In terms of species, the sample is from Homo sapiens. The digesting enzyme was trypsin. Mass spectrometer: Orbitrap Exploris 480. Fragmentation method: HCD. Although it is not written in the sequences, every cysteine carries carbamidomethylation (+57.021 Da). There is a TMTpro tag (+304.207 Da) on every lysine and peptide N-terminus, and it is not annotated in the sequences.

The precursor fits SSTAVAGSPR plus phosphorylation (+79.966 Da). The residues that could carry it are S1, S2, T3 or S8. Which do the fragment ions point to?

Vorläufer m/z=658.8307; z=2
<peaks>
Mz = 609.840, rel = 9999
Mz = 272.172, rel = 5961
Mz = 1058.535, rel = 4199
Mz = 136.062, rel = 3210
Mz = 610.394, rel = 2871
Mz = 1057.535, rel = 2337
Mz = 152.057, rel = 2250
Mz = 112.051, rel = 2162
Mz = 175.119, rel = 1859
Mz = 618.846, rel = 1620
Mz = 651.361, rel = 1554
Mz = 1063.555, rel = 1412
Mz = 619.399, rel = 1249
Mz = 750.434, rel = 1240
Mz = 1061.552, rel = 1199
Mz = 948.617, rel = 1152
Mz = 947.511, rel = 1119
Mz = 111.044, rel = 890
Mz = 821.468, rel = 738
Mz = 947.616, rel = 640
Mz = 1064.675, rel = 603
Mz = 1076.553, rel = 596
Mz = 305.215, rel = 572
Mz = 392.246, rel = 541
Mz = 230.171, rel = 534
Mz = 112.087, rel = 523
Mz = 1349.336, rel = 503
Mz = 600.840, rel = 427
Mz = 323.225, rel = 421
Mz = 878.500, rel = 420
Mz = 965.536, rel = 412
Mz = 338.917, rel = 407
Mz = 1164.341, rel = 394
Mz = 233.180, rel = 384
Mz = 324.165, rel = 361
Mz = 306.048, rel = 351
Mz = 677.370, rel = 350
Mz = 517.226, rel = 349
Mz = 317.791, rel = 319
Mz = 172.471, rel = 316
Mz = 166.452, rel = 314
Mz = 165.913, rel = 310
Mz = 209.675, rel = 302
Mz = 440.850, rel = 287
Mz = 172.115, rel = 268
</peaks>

The residue carrying it is S8: SSTAVAGS[Phospho]PR. Ion evidence (b4 at 651.361, b5 at 750.434 and b6 at 821.468) fits S8, not T3. Take b4 at 651.361, b5 at 750.434 and b6 at 821.468: this evidence fits S8 and not S2. S8, not S1, is consistent with b4 at 651.361, b5 at 750.434 and b6 at 821.468.

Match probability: 0.99
Identified fragments:
112.087  R-NH3 immonium
175.119  y1
272.172  y2
305.215  tag ion
392.246  b1
609.840  parent-H3PO4^2+
651.361  b4
750.434  b5
821.468  b6
947.511  b8-H3PO4